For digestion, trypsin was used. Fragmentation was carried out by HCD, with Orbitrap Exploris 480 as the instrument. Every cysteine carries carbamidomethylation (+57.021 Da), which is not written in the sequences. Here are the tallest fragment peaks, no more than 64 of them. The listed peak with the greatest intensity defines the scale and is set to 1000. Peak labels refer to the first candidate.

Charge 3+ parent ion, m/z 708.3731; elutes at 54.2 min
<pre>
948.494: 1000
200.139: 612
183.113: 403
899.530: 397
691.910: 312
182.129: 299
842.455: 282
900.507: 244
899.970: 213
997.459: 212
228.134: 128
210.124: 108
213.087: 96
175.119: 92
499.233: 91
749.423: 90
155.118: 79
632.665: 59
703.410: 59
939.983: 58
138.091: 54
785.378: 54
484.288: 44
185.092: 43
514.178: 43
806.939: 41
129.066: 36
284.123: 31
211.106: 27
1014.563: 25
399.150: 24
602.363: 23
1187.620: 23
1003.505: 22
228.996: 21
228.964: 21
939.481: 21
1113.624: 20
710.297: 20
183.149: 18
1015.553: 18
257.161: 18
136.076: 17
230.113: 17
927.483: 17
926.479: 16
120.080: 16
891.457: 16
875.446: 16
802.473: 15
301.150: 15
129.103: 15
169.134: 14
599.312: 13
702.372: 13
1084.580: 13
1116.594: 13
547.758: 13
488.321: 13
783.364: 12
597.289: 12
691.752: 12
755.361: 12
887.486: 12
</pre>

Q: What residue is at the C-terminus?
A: R = arginine.

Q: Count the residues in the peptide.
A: It has 19 residues.

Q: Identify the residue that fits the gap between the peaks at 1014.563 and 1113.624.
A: The match is valine (V): gap 99.061, residue mass 99.068.

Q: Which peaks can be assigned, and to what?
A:
* 175.119 = y1
* 488.321 = y4
* 602.363 = y5
* 703.410 = y6
* 802.473 = y7
* 899.530 = y8
* 1014.563 = y9
* 1113.624 = y10
* 691.910 = y12++
* 749.423 = y13++
* 806.939 = y14++
* 842.455 = y15++
* 899.970 = y16++
* 948.494 = y17++
* 632.665 = y17+++
* 228.134 = b2
* 257.161 = y2-NH3
* 891.457 = y16-NH3++
* 939.481 = y17-H2O++
* 939.983 = y17-NH3++
* 210.124 = b2-H2O
* 211.106 = b2-NH3
* 200.139 = a2
* 702.372 = p-H2O+++
* 185.092 = internal PD-CO
* 213.087 = internal PD
* 284.123 = internal PDA
* 399.150 = internal PDAD
* 484.288 = internal DLRV
* 514.178 = internal PDADD

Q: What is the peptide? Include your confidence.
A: QVPDADDLRVDPVTNTLVR
Probability correct: 99%
Probably mixed in: TQAIQDILEETR (2+), giving b2 230.113, b3 301.150, y7 875.446, y8 1003.505, y9 1116.594, y10 1187.620